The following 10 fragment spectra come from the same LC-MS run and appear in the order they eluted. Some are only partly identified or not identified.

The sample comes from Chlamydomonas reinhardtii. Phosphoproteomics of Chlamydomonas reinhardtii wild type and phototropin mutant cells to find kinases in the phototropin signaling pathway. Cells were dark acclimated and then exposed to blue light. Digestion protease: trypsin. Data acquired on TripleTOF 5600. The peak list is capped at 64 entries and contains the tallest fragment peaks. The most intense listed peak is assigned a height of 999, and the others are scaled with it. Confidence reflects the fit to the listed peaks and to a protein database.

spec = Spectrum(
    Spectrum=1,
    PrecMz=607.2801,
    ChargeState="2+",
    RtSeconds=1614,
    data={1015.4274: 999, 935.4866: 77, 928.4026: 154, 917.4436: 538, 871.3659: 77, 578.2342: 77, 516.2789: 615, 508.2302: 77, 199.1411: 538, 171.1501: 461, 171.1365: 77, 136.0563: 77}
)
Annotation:
mz,ion
516.2789,y5
871.3659,y8 +STS(+79.97)
1015.4274,y10 +SG
199.1411,b2 +VV
917.4436,y10-98
171.1501,a2
Peptide: VVSGSTS(+79.97)PNASK (low); else VVSGS(+79.97)TSPNASK (very low); else VVS(+79.97)GSTSPNASK (very low); else VVSGST(+79.97)SPNASK (very low)
Protein: Paladin (CHLRE_01g054800v5, A0A2K3E8A8)
Protein positions: 489-500
Taxon: Chlamydomonas reinhardtii

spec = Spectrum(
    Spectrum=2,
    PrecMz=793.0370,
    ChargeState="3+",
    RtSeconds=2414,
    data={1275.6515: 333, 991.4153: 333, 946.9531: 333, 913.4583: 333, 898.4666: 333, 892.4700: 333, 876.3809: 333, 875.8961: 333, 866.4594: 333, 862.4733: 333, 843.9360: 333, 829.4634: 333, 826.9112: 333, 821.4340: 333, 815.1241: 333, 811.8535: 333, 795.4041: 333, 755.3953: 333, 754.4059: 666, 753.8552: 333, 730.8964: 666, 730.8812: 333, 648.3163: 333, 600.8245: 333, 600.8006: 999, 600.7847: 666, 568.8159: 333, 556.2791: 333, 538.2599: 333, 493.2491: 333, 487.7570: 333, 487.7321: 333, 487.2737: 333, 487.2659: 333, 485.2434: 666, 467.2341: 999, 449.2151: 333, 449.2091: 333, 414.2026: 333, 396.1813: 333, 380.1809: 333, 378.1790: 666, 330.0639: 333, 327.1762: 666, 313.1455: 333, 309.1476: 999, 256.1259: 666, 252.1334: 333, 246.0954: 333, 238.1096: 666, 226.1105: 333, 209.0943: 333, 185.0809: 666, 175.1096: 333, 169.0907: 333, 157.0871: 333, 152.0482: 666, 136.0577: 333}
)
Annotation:
mz,ion
487.2659,y5
487.7570,y9^2
600.8006,y11^2 +PE
811.8535,y15^2
875.8961,y17^2 +GA
256.1259,b3 +SPA
313.1455,b4 +G
414.2026,b5 +T
485.2434,b6 +A
556.2791,b7 +A
826.9112,y17-98^2
396.1813,b5-18
467.2341,b6-18
538.2599,b7-18
Peptide: SPAGTAAAGAPASS(+79.97)PEPSM(+15.99)RPGTGR (medium); else SPAGTAAAGAPAS(+79.97)SPEPSM(+15.99)RPGTGR (very low)
Protein: EF-hand domain-containing protein (CHLRE_03g197500v5, A0A2K3DYQ5)
Protein positions: 417-441
Taxon: Chlamydomonas reinhardtii

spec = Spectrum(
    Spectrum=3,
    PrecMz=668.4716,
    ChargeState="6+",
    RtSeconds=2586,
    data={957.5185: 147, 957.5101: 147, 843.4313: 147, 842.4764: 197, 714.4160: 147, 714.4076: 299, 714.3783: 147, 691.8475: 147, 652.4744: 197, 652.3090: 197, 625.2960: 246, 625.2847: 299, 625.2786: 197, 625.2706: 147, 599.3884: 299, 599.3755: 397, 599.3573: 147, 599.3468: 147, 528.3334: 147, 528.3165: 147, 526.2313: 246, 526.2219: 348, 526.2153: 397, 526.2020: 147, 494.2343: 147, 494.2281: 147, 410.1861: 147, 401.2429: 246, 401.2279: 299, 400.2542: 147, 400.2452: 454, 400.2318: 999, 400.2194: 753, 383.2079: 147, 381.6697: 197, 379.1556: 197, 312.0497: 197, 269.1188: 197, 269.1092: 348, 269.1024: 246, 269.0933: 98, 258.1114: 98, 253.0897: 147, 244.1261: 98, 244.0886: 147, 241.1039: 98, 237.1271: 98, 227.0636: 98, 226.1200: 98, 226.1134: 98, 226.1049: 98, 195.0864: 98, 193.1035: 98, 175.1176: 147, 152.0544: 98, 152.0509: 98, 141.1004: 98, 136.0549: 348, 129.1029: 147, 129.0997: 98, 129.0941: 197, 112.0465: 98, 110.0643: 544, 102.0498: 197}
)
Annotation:
mz,ion
175.1176,y1 +R
400.2318,y3 +PQ
528.3334,y4 +K
599.3573,y5 +A
714.3783,y6 +D
691.8475,y14^2
269.1092,b2 +HM
526.2020,b4 +QE
625.2786,b5 +V
381.6697,b6^2 +H
410.1861,b7^2 +G
383.2079,y3-17
379.1556,b3-18
494.2281,b9-98^2
258.1114,internal AGE
494.2343,internal QEVH
Peptide: HMQEVHGVS(+79.97)IQHDSDDERDKEAPAAGEDGADAKPQR (medium); else HMQEVHGVSIQHDS(+79.97)DDERDKEAPAAGEDGADAKPQR (very low)
Protein: C2H2-type domain-containing protein (CHLRE_03g152150v5, A8J2L0)
Protein positions: 21-56
Taxon: Chlamydomonas reinhardtii

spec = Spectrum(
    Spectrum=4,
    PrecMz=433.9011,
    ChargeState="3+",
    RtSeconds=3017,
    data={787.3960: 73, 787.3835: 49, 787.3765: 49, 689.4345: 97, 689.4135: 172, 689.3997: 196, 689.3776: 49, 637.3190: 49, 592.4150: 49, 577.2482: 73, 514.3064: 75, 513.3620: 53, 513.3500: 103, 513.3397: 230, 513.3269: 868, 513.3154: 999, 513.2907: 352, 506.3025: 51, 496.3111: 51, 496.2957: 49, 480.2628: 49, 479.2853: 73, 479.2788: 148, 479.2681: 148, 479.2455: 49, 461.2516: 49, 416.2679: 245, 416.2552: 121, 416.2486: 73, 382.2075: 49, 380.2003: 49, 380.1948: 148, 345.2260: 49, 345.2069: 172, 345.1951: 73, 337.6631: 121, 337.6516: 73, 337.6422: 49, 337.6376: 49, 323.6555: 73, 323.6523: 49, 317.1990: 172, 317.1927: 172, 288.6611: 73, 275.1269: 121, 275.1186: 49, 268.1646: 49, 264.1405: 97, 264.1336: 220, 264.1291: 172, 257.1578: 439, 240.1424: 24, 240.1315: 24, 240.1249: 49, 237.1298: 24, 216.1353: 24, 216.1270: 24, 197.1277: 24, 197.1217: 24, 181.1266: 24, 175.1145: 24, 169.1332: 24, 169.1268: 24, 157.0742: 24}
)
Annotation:
mz,ion
317.1927,y3 +AAR
416.2679,y4 +V
513.3154,y5 +P
257.1578,y5^2
216.1353,b2 +SK
577.2482,b5 +S(+79.97)PP
337.6516,b6^2 +P
787.3765,b7 +L
496.2957,y5-17
382.2075,b4-98
479.2681,b5-98
240.1315,b5-98^2
288.6611,b6-98^2
689.3997,b7-98
345.2069,b7-98^2
514.3064,b11-98^2
268.1646,internal PVA
Peptide: SKS(+79.97)PPPLPVAAR (fairly high); else S(+79.97)KSPPPLPVAAR (very low)
Modified residues: phosphorylation on S3
Formula: C55H95N16O18P
Protein: Ribosome biogenesis protein NOP53 (CHLRE_07g348250v5, A0A2K3DL40)
Protein positions: 244-255
Taxon: Chlamydomonas reinhardtii

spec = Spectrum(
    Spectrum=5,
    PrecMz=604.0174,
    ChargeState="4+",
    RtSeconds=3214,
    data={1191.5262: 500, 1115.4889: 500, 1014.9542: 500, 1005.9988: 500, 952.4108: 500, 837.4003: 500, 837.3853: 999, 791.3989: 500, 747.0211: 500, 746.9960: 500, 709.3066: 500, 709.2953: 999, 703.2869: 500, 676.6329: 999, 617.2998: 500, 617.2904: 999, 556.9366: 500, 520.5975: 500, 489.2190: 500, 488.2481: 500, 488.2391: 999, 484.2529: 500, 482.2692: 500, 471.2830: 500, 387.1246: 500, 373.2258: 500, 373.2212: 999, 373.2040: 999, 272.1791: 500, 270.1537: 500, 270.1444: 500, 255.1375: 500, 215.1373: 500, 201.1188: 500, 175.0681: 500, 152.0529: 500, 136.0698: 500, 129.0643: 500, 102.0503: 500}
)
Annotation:
mz,ion
373.2212,y3 +TPR
488.2481,y4 +D
617.2904,y5 +E
837.3853,y7 +GY
952.4108,y8 +D
709.2953,y17^3
746.9960,y18^3 +I
175.0681,b2 +SS
791.3989,y13-98^2
270.1444,b3-18
Peptide: SSISDDELRKS(+79.97)YDGYEDTPR (low); else SSIS(+79.97)DDELRKSYDGYEDTPR (very low); else SS(+79.97)ISDDELRKSYDGYEDTPR (very low); else S(+79.97)SISDDELRKSYDGYEDTPR (very low)
Protein: Protein kinase domain-containing protein (CHLRE_03g204300v5, A0A2K3DZ53)
Protein positions: 67-86
Taxon: Chlamydomonas reinhardtii

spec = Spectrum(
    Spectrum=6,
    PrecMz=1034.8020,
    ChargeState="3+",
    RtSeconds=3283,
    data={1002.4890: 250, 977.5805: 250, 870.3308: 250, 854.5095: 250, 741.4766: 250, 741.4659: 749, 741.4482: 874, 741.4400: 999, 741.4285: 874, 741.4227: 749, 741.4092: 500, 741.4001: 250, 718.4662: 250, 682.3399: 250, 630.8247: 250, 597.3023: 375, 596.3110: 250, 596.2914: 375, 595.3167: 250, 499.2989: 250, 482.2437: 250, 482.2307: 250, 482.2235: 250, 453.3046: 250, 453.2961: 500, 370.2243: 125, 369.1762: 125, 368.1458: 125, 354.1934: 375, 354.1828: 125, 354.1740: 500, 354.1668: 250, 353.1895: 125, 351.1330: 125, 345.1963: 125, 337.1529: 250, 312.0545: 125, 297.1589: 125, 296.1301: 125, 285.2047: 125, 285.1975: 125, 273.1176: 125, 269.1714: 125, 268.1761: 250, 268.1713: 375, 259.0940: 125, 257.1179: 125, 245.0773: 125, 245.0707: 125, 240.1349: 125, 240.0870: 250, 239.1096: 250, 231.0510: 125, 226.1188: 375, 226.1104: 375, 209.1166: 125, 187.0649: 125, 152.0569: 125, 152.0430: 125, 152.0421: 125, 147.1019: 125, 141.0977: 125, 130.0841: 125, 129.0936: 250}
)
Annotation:
mz,ion
741.4227,y6
854.5095,y7 +L
285.2047,b2 +KR
453.2961,b4 +PA
130.0841,y1-17
268.1761,b2-17
Peptide: KRPAPPAGSDDDDGDLS(+79.97)DDDELPQQQLK (very low); else KRPAPPAGS(+79.97)DDDDGDLSDDDELPQQQLK (very low)

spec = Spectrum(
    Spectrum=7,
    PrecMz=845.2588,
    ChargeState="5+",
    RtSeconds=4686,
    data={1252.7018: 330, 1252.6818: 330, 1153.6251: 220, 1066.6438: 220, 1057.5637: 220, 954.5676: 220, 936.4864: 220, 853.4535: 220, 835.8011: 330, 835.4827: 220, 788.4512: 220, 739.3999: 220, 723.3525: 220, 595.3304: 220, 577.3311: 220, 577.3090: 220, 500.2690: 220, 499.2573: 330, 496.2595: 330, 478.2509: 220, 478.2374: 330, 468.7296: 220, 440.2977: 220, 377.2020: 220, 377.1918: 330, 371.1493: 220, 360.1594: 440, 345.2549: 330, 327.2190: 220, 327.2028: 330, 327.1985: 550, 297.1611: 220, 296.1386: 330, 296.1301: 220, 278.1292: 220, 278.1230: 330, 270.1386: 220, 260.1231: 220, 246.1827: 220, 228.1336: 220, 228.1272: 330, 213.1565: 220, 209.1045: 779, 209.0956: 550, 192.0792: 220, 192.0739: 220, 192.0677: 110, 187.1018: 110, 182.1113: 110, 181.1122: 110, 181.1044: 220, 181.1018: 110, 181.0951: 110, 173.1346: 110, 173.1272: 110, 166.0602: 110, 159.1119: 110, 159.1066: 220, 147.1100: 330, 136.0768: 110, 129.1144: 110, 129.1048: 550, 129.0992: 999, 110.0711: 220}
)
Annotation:
mz,ion
147.1100,y1 +K
246.1827,y2 +V
345.2549,y3 +V
173.1272,y3^2
788.4512,y7
209.1045,b2 +AH
296.1386,b3 +S
496.2595,b5 +VT
595.3304,b6 +V
1252.6818,y24-18^2
278.1230,b3-18
377.1918,b4-18
478.2374,b5-18
577.3090,b6-18
468.7296,b10-98^2
181.1122,a2
327.2028,internal VIN
499.2573,internal PGSEK
110.0711,H immonium
129.1144,R immonium
Peptide: AHSVTVSGNT(+79.97)VVINIKPGSEKPEASGLRPTDIVSQLDVVK (very low); else AHSVTVSGNTVVINIKPGS(+79.97)EKPEASGLRPTDIVSQLDVVK (very low); else AHSVTVS(+79.97)GNTVVINIKPGSEKPEASGLRPTDIVSQLDVVK (very low); else AHSVTVSGNTVVINIKPGSEKPEAS(+79.97)GLRPTDIVSQLDVVK (very low)

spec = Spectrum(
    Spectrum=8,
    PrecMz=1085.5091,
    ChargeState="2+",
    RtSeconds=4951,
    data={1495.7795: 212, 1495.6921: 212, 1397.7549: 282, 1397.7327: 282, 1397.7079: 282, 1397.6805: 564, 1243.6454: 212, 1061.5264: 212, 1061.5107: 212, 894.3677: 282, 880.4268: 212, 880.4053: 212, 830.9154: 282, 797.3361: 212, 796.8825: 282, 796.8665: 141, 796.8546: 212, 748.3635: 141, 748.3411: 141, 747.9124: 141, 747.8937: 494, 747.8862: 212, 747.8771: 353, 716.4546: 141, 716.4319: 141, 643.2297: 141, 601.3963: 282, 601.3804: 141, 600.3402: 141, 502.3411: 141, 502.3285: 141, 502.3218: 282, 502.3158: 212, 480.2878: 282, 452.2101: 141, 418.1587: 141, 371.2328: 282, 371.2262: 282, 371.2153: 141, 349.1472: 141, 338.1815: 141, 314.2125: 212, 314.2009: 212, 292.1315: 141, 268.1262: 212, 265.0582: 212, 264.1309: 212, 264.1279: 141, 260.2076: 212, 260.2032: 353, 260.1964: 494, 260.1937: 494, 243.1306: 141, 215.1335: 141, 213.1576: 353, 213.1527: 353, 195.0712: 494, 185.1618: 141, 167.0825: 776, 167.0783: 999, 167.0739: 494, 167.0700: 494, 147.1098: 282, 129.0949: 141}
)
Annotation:
mz,ion
260.1964,y2 +LK
502.3218,y4 +LE
601.3963,y5 +V
716.4319,y6 +D
1061.5107,y9 +DDD
1495.6921,y13
748.3411,y13^2
796.8546,y14^2 +P
213.1576,b2 +VL
314.2125,b3 +T
371.2262,y3-18
1397.6805,y13-98
747.8771,y14-98^2
480.2878,b5-98
185.1618,a2
Peptide: VLTPS(+79.97)PPGS(+79.97)IDDDDVLELK (fairly high); else VLT(+79.97)PSPPGS(+79.97)IDDDDVLELK (very low)
Modified residues: phosphorylation on S5 and phosphorylation on S9
Formula: C88H146N20O39P2
Protein: Phosphofructokinase domain-containing protein (CHLRE_06g262900v5, A8HX70)
Protein positions: 73-91
Taxon: Chlamydomonas reinhardtii

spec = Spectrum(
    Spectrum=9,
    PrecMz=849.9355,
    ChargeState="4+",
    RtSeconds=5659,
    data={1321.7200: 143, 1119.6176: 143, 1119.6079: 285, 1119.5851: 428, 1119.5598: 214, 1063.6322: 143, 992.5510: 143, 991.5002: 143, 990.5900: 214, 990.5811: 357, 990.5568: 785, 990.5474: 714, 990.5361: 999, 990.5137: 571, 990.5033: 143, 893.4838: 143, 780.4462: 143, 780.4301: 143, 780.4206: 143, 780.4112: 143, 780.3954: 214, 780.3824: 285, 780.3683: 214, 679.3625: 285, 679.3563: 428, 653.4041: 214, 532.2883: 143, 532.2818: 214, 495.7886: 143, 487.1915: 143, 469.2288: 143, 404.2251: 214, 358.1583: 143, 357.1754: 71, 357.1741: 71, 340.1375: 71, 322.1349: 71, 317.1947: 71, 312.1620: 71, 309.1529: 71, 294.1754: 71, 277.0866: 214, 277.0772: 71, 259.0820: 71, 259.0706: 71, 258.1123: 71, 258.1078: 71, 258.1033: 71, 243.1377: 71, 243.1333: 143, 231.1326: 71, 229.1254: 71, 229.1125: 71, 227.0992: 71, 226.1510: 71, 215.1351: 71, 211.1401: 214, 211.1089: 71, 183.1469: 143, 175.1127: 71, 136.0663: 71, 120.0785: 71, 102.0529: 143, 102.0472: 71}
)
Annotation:
mz,ion
317.1947,y3 +AAR
404.2251,y4 +S
532.2818,y5 +Q
679.3563,y6 +F
780.3954,y7 +T
893.4838,y8 +L
990.5361,y9 +P
1119.5851,y10 +E
226.1510,b2 +KP
653.4041,b6
229.1254,y2-17
1063.6322,b10-98
1321.7200,b12-98
357.1754,internal VEQ
358.1583,internal EVE
120.0785,F immonium
Peptide: KPQTVVVT(+79.97)EVEEM(+15.99)EVEQIIEPLTFQSAAR (medium); else KPQT(+79.97)VVVTEVEEM(+15.99)EVEQIIEPLTFQSAAR (very low)
Protein: Armadillo-like repeats domain-containing protein (CHLRE_09g402950v5, A0A2K3DCP5)
Protein positions: 155-183
Taxon: Chlamydomonas reinhardtii

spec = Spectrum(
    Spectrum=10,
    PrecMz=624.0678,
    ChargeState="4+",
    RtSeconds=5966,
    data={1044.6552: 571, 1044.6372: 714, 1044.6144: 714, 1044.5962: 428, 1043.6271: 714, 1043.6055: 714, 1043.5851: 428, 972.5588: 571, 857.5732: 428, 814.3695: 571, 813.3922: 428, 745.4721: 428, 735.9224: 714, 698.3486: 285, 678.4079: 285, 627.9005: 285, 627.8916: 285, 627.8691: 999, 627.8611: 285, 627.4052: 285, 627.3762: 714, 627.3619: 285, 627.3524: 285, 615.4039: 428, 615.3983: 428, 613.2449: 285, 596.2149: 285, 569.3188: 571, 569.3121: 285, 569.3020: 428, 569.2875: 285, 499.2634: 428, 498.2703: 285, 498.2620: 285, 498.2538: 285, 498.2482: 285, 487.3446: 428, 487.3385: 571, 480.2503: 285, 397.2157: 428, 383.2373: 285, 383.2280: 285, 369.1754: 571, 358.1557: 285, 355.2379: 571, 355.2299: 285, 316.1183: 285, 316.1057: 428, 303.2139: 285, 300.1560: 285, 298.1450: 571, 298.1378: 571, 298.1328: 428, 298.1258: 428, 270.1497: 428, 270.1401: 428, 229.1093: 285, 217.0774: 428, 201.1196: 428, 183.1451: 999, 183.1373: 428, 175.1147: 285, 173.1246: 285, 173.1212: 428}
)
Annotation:
mz,ion
303.2139,y2 +KR
487.3385,y4 +AL
615.3983,y5 +Q
972.5588,y8 +DLE
1043.5851,y9 +A
627.3619,y11^2 +PI
201.1196,b2 +SL
270.1401,b3-98
383.2280,b4-98
498.2538,b5-98
569.2875,b6-98
698.3486,b7-98
627.8611,y11^2 13C
1044.5962,y9 13C
Peptide: SLS(+79.97)LDAEDLDTPIADLEQALKR (low); else SLSLDAEDLDT(+79.97)PIADLEQALKR (very low); else S(+79.97)LSLDAEDLDTPIADLEQALKR (very low)
Protein: UVR domain-containing protein (CHLRE_08g375950v5, A0A2K3DHP6)
Protein positions: 47-68
Taxon: Chlamydomonas reinhardtii